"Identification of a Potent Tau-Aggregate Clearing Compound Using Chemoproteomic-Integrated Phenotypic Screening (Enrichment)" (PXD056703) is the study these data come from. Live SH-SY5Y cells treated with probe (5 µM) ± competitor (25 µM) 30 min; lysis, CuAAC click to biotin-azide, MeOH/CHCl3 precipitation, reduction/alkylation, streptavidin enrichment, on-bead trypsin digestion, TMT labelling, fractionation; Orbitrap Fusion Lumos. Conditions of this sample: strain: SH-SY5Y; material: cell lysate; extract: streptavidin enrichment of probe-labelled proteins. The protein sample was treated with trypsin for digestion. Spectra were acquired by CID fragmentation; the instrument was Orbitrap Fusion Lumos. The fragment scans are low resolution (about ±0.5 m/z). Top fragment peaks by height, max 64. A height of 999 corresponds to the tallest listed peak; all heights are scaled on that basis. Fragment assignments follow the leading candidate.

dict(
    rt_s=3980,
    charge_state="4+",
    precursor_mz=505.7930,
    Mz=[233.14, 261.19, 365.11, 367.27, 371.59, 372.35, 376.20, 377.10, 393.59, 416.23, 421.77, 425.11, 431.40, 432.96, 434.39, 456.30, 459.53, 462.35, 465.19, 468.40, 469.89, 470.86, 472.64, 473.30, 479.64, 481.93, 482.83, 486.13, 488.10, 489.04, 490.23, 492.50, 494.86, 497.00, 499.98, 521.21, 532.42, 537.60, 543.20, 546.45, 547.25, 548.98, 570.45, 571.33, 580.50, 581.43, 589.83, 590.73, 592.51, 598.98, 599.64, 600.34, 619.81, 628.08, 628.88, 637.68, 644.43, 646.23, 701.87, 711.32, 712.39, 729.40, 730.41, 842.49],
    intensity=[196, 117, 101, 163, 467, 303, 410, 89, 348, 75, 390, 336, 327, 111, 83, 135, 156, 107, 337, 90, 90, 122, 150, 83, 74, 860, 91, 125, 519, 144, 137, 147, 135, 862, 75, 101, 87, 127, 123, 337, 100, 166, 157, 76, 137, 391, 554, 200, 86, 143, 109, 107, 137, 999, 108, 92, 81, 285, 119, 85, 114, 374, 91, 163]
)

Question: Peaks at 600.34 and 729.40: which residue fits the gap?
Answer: Gap: 129.06 | Match: glutamate (E) | Residue mass: 129.04

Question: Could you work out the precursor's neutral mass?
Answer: Using (m/z − 1.00728) × 4, the mass is 2019.143 Da.

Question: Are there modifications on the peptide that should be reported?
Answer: Yes, it is modified: a TMT 6/10/11-plex tag on the N-terminus, a TMT 6/10/11-plex tag on K10 and a TMT 6/10/11-plex tag on K11.

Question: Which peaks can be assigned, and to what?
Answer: y1 +K(tmt) = 376.20, y4 2+ +NDK(tmt) = 481.93, y5 2+ +E = 546.45, y6 2+ +S = 589.83, y6 3+ = 393.59, y7 3+ +L = 431.40, b3 +(tmt)-LQE = 600.34, b4 +E = 729.40, b5 +L = 842.49, b5 2+ = 421.77, b6 2+ +S = 465.19, b9 2+ +END = 644.43, b4-NH3 = 712.39, b4-H2O or y8 2+ = 711.32, y1 isotope = 377.10, b4 isotope = 730.41

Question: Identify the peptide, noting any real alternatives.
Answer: (tmt)-LQEELSENDK(tmt)K(tmt) - 0.99

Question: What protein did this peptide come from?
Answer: Structural maintenance of chromosomes protein 2 (SMC2, O95347), residues 263 to 273.

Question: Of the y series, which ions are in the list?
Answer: y1, y4, y5, y6 and y7.

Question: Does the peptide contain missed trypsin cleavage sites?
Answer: 1 altogether: after K10.

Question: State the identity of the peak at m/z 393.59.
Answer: Identity of m/z 393.59: y6 3+ - the last 6 residues (SENDKK), charge 3+.